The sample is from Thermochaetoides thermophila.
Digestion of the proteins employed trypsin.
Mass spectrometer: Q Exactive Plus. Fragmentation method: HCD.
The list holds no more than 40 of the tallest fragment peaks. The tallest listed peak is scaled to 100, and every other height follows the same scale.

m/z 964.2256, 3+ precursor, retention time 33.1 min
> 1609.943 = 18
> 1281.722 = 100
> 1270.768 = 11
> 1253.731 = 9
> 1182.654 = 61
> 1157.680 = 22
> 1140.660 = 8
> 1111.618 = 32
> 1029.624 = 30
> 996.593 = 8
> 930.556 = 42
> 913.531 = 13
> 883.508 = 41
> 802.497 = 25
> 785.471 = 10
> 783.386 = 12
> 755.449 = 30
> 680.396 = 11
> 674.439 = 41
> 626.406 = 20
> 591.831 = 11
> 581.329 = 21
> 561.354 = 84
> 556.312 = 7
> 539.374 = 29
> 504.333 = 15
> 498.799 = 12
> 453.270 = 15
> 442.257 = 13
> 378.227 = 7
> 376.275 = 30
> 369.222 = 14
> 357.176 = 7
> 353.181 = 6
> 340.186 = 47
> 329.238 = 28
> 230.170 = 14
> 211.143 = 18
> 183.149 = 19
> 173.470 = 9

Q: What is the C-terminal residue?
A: K, lysine.

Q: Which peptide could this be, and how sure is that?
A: [TMT6plex]-VPLSEQLDAVPIEIQVQQLGQK[TMT6plex] (0.99)

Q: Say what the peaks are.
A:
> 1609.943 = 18 y12
> 1281.722 = 100 b10
> 1270.768 = 11 y9
> 1253.731 = 9 y9-NH3
> 1182.654 = 61 b9
> 1157.680 = 22 y8
> 1140.660 = 8 y8-NH3
> 1111.618 = 32 b8
> 1029.624 = 30 y7
> 996.593 = 8 b7
> 930.556 = 42 y6
> 913.531 = 13 y6-NH3
> 883.508 = 41 b6
> 802.497 = 25 y5
> 785.471 = 10 y5-NH3
> 783.386 = 12 n/a
> 755.449 = 30 b5
> 680.396 = 11 internal-PIEIQV
> 674.439 = 41 y4
> 626.406 = 20 b4
> 591.831 = 11 n/a
> 581.329 = 21 internal-PIEIQ
> 561.354 = 84 y3
> 556.312 = 7 n/a
> 539.374 = 29 b3
> 504.333 = 15 y2
> 498.799 = 12 n/a
> 453.270 = 15 internal-PIEI
> 442.257 = 13 n/a
> 378.227 = 7 n/a
> 376.275 = 30 y1
> 369.222 = 14 n/a
> 357.176 = 7 internal-QLD
> 353.181 = 6 n/a
> 340.186 = 47 internal-PIE
> 329.238 = 28 b1
> 230.170 = 14 intact tag
> 211.143 = 18 internal-PL
> 183.149 = 19 internal-PL-CO
> 173.470 = 9 n/a

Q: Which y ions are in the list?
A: y1, y2, y3, y4, y5, y6, y7, y8, y9 and y12.

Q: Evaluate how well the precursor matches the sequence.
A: Calculation gives m/z 964.2266, hence an error of -1.1 ppm.